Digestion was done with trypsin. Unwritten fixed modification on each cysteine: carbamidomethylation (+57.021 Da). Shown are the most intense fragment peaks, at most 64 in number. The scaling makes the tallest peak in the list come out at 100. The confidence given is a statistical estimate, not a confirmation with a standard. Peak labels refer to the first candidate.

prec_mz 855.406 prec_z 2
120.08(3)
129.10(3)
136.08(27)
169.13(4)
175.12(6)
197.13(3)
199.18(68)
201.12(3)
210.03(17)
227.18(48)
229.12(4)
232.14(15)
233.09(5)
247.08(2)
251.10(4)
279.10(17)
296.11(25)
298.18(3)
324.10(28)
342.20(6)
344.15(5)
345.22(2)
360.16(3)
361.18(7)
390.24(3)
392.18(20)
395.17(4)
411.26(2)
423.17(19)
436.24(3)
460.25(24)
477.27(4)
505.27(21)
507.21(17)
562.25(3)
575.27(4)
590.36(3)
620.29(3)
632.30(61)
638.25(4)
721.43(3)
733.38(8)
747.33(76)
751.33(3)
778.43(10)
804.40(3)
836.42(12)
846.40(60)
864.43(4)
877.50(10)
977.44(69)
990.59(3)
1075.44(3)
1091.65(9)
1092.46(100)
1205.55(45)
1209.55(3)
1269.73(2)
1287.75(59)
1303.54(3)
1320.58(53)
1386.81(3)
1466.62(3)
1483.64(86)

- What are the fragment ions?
  175.12: y1 +R, 232.14: y2 +G, 361.18: y3 +E, 460.25: y4 +V, 575.27: y5 +D, 632.30: y6 +G, 747.33: y7 +N[Deamidated], 846.40: y8 +V, 977.44: y9 +M, 1092.46: y10 +D, 1205.55: y11 +L, 1320.58: y12 +D, 1483.64: y13 +Y, 227.18: b2 +LI, 390.24: b3 +Y, 505.27: b4 +D, 733.38: b6 +LD, 864.43: b7 +M, 1075.44: y10-NH3, 1303.54: y12-NH3, 1466.62: y13-NH3, 199.18: a2, 477.27: a4, 836.42: a7, 201.12: DL-CO internal, 229.12: DL internal, 247.08: DM internal, 251.10: YD-CO internal, 279.10: YD internal, 344.15: DLD internal, 360.16: LDM internal, 392.18: IYD internal, 507.21: YDLD internal, 136.08: immonium Y

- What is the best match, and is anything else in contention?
  LIYDLDMVN[Deamidated]GDVEGR
Posterior probability: 0.99